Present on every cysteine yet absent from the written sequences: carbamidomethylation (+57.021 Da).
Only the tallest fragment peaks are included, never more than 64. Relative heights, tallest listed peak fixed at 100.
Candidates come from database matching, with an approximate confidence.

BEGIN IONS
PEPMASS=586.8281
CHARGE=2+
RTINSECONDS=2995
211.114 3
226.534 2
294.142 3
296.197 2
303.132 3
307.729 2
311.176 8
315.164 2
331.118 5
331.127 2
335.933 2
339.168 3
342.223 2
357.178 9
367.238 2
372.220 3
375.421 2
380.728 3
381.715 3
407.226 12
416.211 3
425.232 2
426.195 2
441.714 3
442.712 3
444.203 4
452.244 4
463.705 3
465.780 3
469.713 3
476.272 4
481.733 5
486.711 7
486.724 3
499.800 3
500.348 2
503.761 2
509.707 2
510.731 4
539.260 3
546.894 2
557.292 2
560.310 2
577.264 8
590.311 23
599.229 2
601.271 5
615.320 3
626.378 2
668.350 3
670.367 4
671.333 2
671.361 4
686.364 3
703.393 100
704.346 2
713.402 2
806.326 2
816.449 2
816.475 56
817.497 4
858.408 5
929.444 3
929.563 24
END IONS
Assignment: ENLILNSELK, confident
Modified residues: none
Elemental formula: C51H89N13O18
Mass error: -2.7 ppm
Cleavages seen: 5 of 9
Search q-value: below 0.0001
Protein's organism: Bos taurus
Measured neutral mass: 1171.642 Da
Order not shown by the fragments: E1-N2, S7-K10
Matched peaks: 315.164 -> LNS internal | 339.168 -> b3-H2O | 357.178 -> b3 | 452.244 -> b4-H2O | 476.272 -> y4 | 590.311 -> y5 | 686.364 -> y6-NH3 | 703.393 -> y6 | 816.475 -> y7 | 929.563 -> y8

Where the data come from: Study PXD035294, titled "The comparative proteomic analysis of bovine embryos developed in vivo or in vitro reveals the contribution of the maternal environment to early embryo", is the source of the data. Material from Bos taurus was analysed. The peptides come from proteins digested with trypsin. These spectra were measured on timsTOF.